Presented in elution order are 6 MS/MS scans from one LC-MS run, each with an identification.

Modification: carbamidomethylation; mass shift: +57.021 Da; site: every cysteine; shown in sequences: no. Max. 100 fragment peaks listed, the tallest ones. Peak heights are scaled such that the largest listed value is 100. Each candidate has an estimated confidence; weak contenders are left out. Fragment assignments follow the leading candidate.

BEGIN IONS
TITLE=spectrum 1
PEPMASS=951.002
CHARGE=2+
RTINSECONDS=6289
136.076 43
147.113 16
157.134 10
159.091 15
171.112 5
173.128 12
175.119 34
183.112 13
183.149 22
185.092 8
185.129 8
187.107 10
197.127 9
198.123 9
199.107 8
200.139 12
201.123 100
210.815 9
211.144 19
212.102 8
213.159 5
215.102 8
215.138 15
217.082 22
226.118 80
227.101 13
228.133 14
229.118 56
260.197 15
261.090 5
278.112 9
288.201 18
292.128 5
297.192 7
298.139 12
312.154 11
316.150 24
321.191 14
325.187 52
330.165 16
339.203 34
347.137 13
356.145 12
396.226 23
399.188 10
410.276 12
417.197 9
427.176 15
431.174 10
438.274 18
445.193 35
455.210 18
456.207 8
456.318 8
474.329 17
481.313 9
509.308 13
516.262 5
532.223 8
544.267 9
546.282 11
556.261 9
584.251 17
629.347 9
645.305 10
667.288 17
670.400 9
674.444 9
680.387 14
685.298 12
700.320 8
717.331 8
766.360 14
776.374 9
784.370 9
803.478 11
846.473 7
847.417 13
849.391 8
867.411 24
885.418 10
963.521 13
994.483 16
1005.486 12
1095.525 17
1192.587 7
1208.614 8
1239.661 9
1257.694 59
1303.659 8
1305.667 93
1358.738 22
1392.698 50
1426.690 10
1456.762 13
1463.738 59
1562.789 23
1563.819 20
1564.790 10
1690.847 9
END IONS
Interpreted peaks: 175.119 [y1], 183.149 [a2], 211.144 [b2], 288.201 [y2], 321.191 [b3-H2O], 325.187 [internal PQV], 339.203 [b3], 396.226 [internal PQVA], 410.276 [a4], 431.174 [internal ATEE], 438.274 [b4], 481.313 [a5], 509.308 [b5], 546.282 [y4], 776.374 [y6], 847.417 [y7], 994.483 [y8], 1095.525 [y9], 1208.614 [y10], 1305.667 [y11], 1392.698 [y12], 1463.738 [y13], 1562.789 [y14], 1690.847 [y15]
Potential peptides:
* LPQVASPLTFATEEEIR - almost certain, 99%
PTMs: none
Chemical formula: C85H137N21O28
Intensity explained: 34%
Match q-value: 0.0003
Neutral mass: 1899.989 Da
Stretches of unproven order: L1-P2, T12-E13

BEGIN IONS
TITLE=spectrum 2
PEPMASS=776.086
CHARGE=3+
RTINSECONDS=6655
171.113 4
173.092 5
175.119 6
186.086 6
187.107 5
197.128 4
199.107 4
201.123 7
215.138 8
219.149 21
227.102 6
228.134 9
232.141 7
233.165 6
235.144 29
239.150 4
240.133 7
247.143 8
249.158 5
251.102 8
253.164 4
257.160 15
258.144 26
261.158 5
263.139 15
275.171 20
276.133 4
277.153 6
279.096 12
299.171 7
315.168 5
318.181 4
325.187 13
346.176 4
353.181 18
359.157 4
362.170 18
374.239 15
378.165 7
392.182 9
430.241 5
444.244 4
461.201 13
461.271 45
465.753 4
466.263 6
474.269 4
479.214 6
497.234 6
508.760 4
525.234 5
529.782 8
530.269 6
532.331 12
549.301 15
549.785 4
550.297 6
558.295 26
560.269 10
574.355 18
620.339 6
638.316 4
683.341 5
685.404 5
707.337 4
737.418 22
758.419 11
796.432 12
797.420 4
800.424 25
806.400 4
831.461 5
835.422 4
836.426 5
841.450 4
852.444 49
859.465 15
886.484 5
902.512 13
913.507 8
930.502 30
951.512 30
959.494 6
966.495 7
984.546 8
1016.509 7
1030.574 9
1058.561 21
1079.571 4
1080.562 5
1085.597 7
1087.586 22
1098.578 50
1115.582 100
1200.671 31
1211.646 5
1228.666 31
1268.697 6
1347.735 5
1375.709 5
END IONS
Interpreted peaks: 171.113 [internal GI], 173.092 [internal TA], 186.086 [internal QG], 187.107 [internal SV], 199.107 [internal PE-CO], 201.123 [internal LS], 219.149 [internal FV-CO], 227.102 [internal PE], 228.134 [internal VQ], 233.165 [internal IF-CO], 235.144 [a2], 247.143 [internal FV], 249.158 [internal YL-CO], 251.102 [internal DY-CO], 257.160 [y2-H2O], 258.144 [y2-NH3], 261.158 [internal IF], 263.139 [b2], 275.171 [y2], 277.153 [internal YL], 279.096 [internal DY], 299.171 [internal QGI], 315.168 [internal SVQ], 318.181 [internal GIF], 362.170 [internal FVD], 374.239 [y3], 378.165 [internal VDY], 392.182 [internal DYL], 444.244 [y4-NH3], 461.271 [y4], 465.753 [b8 2+], 479.214 [internal DYLS], 525.234 [internal FVDY], 529.782 [b9 2+], 558.295 [b10 2+], 574.355 [y5], 737.418 [y6], 758.419 [b6], 835.422 [y7-NH3], 841.450 [b7-H2O], 852.444 [y7], 859.465 [b7], 902.512 [a8], 930.502 [b8], 951.512 [y8], 1058.561 [b9], 1080.562 [y9-H2O], 1087.586 [a10], 1098.578 [y9], 1115.582 [b10], 1200.671 [a11], 1228.666 [b11], 1268.697 [y11]
Potential peptides:
* VYLRPETAQGIFVDYLSVQK - almost certain, 99%
PTMs: none
Chemical formula: C108H168N26O31
Intensity explained: 72%
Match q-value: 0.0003
Neutral mass: 2325.236 Da
Stretches of unproven order: V1-Y2, L3-E6, Q19-K20

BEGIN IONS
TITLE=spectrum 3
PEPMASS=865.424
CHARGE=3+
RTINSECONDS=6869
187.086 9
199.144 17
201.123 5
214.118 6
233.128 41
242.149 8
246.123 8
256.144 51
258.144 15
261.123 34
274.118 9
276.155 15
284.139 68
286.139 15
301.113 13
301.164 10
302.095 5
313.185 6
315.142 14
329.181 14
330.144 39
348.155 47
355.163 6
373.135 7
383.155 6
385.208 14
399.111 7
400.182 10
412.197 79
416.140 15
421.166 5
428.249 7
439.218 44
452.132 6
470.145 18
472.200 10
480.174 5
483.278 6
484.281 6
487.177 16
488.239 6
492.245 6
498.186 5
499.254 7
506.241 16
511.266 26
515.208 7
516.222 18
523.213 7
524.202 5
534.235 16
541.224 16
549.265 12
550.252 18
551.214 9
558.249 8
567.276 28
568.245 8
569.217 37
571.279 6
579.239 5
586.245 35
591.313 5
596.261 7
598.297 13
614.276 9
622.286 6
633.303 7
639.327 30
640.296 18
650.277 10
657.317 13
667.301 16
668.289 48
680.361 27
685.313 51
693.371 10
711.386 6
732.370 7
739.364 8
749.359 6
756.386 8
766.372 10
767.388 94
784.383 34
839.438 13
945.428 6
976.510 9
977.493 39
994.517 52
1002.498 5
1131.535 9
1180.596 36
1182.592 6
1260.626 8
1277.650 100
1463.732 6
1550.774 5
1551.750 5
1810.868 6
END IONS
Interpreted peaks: 199.144 [b2], 201.123 [internal SL], 214.118 [internal VN], 233.128 [internal PY-CO], 242.149 [internal LQ], 246.123 [internal SW-CO], 258.144 [y2-H2O], 261.123 [internal PY], 274.118 [internal SW], 276.155 [y2], 284.139 [y4 2+], 286.139 [internal DAV], 301.113 [internal NGE], 313.185 [b3], 315.142 [internal WQ], 329.181 [internal SLQ], 330.144 [internal PYS-H2O], 348.155 [internal PYS], 373.135 [internal GEDA], 400.182 [internal VNGE], 412.197 [internal PWQ], 416.140 [internal NGED], 428.249 [internal QVSL], 439.218 [y3], 492.245 [internal SLQY], 499.254 [b5], 511.266 [internal PWQV], 534.235 [internal PYSW], 549.265 [y4-H2O], 550.252 [y4-NH3], 567.276 [y4], 596.261 [b6-H2O], 598.297 [internal PWQVS], 614.276 [b6], 639.327 [y10 2+], 657.317 [a7], 667.301 [b7-H2O], 668.289 [b7-NH3], 680.361 [y5], 685.313 [b7], 711.386 [internal PWQVSL], 732.370 [y11 2+], 756.386 [a8], 766.372 [b8-H2O], 767.388 [y6], 784.383 [b8], 976.510 [y8-H2O], 977.493 [y8-NH3], 994.517 [y8], 1131.535 [b11], 1180.596 [y9], 1260.626 [y10-NH3], 1277.650 [y10], 1463.732 [y11], 1550.774 [y12], 1810.868 [y14]
Potential peptides:
* VVNGEDAVPYSWPWQVSLQYEK - almost certain, 99%
PTMs: none
Chemical formula: C121H172N28O36
Intensity explained: 73%
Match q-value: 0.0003
Neutral mass: 2593.250 Da
Stretches of unproven order: G4-E5, P9-Y10, Q15-V16, E21-K22

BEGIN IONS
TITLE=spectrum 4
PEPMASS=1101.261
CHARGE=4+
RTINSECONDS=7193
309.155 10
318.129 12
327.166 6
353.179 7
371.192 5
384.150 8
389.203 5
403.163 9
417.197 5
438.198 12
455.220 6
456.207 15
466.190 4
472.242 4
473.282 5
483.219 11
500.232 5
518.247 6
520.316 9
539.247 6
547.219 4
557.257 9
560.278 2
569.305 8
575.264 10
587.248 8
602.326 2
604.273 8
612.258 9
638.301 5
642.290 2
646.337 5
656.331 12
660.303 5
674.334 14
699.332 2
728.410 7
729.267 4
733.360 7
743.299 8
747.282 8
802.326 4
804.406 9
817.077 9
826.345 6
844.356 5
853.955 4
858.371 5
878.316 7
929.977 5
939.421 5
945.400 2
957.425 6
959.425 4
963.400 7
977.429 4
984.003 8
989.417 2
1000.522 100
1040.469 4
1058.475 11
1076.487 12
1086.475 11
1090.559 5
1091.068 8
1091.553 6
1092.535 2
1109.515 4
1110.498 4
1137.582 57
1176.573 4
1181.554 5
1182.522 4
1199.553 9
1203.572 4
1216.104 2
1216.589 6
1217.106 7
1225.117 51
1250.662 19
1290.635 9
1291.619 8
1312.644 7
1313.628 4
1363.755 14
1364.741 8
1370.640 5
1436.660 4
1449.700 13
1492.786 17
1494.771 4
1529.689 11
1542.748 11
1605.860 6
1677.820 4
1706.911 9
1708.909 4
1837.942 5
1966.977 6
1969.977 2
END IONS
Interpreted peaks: 318.129 [b3], 327.166 [internal PAGT], 384.150 [internal PGDN], 389.203 [a4], 403.163 [internal CEL], 417.197 [b4], 456.207 [internal PAGTE], 473.282 [y4], 483.219 [internal PGDNV], 500.232 [b5-H2O], 518.247 [b5], 557.257 [b6-H2O], 569.305 [y10 2+], 575.264 [b6], 587.248 [internal PAGTEM], 602.326 [y5], 612.258 [internal PGDNVE], 646.337 [a7], 656.331 [y17 3+], 674.334 [b7], 733.360 [y6], 804.406 [y7], 817.077 [y22 3+], 853.955 [y15 2+], 945.400 [b9-H2O], 963.400 [b9], 984.003 [y17 2+], 1000.522 [y9], 1058.475 [b10-H2O], 1076.487 [b10], 1090.559 [y19 2+], 1091.068 [y19 2+ isotope], 1109.515 [y30 3+], 1137.582 [y10], 1176.573 [y21 2+], 1216.104 [y22-H2O 2+], 1216.589 [y22-NH3 2+], 1225.117 [y22 2+], 1250.662 [y11], 1290.635 [y23 2+], 1363.755 [y12], 1370.640 [y24 2+], 1492.786 [y13], 1605.860 [y14], 1706.911 [y15], 1837.942 [y16], 1966.977 [y17]
Potential peptides:
* TTDVTGVCELPAGTEMCMPGDNVEMTIELIHPVAMEQGLR - almost certain, 99%
PTMs: only the fixed ones
Chemical formula: C183H301N49O64S6
Intensity explained: 64%
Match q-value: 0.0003
Neutral mass: 4401.015 Da
Stretches of unproven order: T1-D3, C8-E9, P11-M16, G20-D21, N22-V23, P32-V33, Q37-R40

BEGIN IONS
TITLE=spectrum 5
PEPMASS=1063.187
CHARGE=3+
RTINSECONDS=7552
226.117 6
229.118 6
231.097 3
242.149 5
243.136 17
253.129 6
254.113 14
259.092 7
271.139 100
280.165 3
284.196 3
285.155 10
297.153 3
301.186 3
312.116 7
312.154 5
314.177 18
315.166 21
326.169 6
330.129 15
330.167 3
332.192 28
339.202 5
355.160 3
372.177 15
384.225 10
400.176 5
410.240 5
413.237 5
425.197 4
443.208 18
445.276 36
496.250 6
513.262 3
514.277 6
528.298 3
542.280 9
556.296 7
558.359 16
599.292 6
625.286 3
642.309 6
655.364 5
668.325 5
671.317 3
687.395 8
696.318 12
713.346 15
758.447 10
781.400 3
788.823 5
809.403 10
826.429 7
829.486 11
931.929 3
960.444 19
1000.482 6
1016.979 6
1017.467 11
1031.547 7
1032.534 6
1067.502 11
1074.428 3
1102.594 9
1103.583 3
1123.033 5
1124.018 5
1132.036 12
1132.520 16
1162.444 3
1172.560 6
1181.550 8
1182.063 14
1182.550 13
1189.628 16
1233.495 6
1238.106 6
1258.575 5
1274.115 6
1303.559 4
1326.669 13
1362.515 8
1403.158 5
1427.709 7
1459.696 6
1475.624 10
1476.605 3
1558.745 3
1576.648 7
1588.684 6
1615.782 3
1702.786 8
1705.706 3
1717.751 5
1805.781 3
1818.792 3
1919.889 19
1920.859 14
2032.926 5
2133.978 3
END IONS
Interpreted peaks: 229.118 [internal VE], 231.097 [internal ET], 242.149 [internal LQ], 253.129 [b3-H2O], 254.113 [b3-NH3], 259.092 [internal EE], 271.139 [b3], 284.196 [internal ALV], 312.116 [internal EEA-H2O], 312.154 [internal VET-H2O], 315.166 [y3-NH3], 330.129 [internal EEA], 330.167 [internal VET], 332.192 [y3], 372.177 [internal IEE], 384.225 [b4], 413.237 [internal EALV], 445.276 [y4], 496.250 [b5-NH3], 513.262 [b5], 558.359 [y5], 625.286 [b6-NH3], 642.309 [b6], 687.395 [y6], 696.318 [b7-NH3], 713.346 [b7], 758.447 [y7], 809.403 [b8-NH3], 826.429 [b8], 829.486 [y8], 931.929 [y18 2+], 960.444 [y19 2+], 1016.979 [y20 2+], 1031.547 [y10], 1067.502 [y21 2+], 1102.594 [y11], 1123.033 [y22-H2O 2+], 1132.036 [y22 2+], 1172.560 [y23-H2O 2+], 1181.550 [y23 2+], 1189.628 [y12], 1238.106 [y24 2+], 1326.669 [y13], 1427.709 [y14], 1558.745 [y15], 1615.782 [y16], 1919.889 [y19], 2032.926 [y20], 2133.978 [y21]
Potential peptides:
* NGVIEEALVETIGCSGMTHSAAMAAEILQGK - almost certain, 99%
PTMs: only the fixed ones
Chemical formula: C133H223N37O47S3
Intensity explained: 62%
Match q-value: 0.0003
Neutral mass: 3186.539 Da
Stretches of unproven order: N1-V3, C14-S15, A22-M23, Q29-K31

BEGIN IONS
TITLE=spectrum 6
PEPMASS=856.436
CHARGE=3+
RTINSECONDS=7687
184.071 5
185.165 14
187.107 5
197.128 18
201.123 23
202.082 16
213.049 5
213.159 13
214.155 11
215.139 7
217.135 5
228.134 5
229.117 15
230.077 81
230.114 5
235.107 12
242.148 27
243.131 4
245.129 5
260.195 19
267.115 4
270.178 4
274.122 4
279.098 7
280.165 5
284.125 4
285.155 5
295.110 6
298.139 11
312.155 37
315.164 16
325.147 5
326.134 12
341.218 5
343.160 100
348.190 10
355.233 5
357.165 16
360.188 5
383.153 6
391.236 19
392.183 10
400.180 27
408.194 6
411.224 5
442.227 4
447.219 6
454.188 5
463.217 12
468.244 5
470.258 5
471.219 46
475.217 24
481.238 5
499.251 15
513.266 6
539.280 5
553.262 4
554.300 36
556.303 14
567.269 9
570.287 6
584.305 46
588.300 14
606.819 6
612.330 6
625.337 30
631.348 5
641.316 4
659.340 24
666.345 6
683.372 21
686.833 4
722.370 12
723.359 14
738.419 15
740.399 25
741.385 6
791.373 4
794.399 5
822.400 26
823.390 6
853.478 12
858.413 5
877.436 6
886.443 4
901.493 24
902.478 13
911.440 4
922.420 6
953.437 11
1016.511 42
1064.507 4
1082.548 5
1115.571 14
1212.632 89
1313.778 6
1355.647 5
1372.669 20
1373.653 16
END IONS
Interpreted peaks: 185.165 [internal IV-CO], 197.128 [internal PV], 201.123 [internal DI-CO], 202.082 [a2], 213.049 [b2-NH3], 213.159 [internal IV], 214.155 [internal IQ-CO], 217.135 [internal ML-CO], 228.134 [internal IN], 229.117 [internal DI], 230.077 [b2], 235.107 [internal AY], 242.148 [internal IQ], 245.129 [internal ML], 260.195 [y2], 267.115 [internal YM-CO], 274.122 [internal LC], 279.098 [internal DY], 285.155 [internal GIN], 295.110 [internal YM], 312.155 [internal PVD], 315.164 [a3], 325.147 [b3-H2O], 326.134 [b3-NH3], 341.218 [internal QIV], 343.160 [b3], 348.190 [internal YLA], 355.233 [internal IQI], 391.236 [y3], 392.183 [internal DYL], 400.180 [internal GIND], 408.194 [internal YML], 454.188 [b4-NH3], 463.217 [internal DYLA], 470.258 [internal DIQI], 471.219 [b4], 475.217 [internal PVDY], 554.300 [y4], 567.269 [b5-NH3], 584.305 [b5], 588.300 [internal PVDYL], 606.819 [y10 2+], 625.337 [y5], 659.340 [internal PVDYLA], 666.345 [b6-NH3], 683.372 [b6], 686.833 [y11 2+], 723.359 [b7-NH3], 738.419 [y6], 740.399 [b7], 853.478 [b8], 901.493 [y7], 1016.511 [y8], 1082.548 [b10], 1115.571 [y9], 1212.632 [y10], 1355.647 [b12], 1372.669 [y11]
Potential peptides:
* NDIQIVGINDLCPVDYLAYMLK - almost certain, 99%
PTMs: only the fixed ones
Chemical formula: C115H183N27O35S2
Intensity explained: 79%
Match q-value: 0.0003
Neutral mass: 2566.286 Da
Stretches of unproven order: N1-D2, N9-D10, L21-K22

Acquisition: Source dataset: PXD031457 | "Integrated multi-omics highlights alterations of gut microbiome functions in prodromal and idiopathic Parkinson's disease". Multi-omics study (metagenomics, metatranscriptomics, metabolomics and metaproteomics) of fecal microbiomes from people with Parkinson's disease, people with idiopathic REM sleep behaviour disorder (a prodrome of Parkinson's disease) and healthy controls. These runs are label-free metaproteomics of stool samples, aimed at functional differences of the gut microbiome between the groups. Sample details: organism: human gut metagenome; material: feces. Digestion of the proteins employed trypsin. Data acquired on Q Exactive HF.